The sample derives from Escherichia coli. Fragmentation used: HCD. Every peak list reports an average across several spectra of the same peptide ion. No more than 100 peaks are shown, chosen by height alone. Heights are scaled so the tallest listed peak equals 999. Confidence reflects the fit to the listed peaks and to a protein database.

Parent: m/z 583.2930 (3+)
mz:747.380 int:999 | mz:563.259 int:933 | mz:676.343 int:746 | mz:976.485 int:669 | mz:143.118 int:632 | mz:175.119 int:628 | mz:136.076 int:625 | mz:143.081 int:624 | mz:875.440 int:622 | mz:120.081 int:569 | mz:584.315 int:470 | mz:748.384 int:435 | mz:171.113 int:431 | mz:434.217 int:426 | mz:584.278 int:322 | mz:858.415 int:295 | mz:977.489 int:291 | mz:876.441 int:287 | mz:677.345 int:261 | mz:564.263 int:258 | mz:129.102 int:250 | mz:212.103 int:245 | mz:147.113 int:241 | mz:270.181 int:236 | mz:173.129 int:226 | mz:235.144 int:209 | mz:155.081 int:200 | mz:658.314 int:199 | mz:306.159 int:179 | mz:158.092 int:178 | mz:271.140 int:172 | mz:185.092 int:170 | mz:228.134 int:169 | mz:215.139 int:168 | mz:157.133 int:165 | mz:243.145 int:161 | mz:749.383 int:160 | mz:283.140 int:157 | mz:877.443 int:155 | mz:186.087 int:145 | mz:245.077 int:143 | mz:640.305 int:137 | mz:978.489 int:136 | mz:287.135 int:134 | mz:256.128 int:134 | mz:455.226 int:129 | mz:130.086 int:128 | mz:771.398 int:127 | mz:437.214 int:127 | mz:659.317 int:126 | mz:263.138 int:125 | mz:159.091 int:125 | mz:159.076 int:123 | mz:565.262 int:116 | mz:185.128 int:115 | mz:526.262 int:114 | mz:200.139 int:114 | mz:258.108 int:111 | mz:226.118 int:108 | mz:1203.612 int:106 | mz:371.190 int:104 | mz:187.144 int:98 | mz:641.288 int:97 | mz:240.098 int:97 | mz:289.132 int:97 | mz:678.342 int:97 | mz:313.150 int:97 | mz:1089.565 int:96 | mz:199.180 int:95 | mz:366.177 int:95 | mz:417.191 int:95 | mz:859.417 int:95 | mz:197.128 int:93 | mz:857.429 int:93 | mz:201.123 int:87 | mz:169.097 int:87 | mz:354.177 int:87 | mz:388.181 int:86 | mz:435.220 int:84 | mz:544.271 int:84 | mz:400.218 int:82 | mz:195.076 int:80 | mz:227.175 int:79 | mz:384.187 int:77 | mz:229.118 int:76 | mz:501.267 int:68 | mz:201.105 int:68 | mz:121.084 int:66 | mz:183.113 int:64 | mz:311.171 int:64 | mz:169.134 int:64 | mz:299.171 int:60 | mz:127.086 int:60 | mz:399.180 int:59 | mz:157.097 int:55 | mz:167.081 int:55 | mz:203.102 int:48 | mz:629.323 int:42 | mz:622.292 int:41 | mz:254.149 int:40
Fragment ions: 747.380 [y6]; 563.259 [y4]; 676.343 [y5]; 976.485 [y8]; 175.119 [y1]; 143.081 [b2]; 875.440 [y7]; 748.384 [y6 M+1]; 434.217 [y3]; 858.415 [y7-NH3]; 977.489 [y8 M+1]; 876.441 [y7 M+1]; 677.345 [y5 M+1]; 564.263 [y4 M+1]; 306.159 [y2]; 158.092 [y1-NH3]; 271.140 [b4]; 185.092 [int TT-H2O]; 215.139 [int IT]; 157.133 [int AI-CO]; 243.145 [a4]; 749.383 [y6 M+2]; 877.443 [y7 M+2]; 978.489 [y8 M+2]; 455.226 [b6-H2O]; 565.262 [y4 M+2]; 185.128 [int AI]; 526.262 [b7-H2O]; 258.108 [int EQ]; 371.190 [int IEQ]; 187.144 [int IT-CO]; 641.288 [b8-H2O]; 240.098 [int EQ-H2O]; 289.132 [y2-NH3]; 678.342 [y5 M+2]; 1089.565 [y9]; 417.191 [y3-NH3]; 859.417 [y7-NH3 M+1]; 197.128 [int IT-H2O]; 857.429 [y7-H2O]; 201.123 [int N(+0.98)I-CO]; 354.177 [b5-H2O]; 435.220 [y3 M+1]; 544.271 [b7]; 229.118 [int N(+0.98)I]; 203.102 [int TT]
Sequences that fit:
1. AAGATTAN(+0.98)ITQAIEQMR 0.99
Modified residues: deamidation on N8
Chemical formula: C71H122N22O27S
Theoretical neutral mass: 1746.8570 Da
Share of listed intensity explained: 56%
Order not shown by the fragments: G3-A4, T5-A7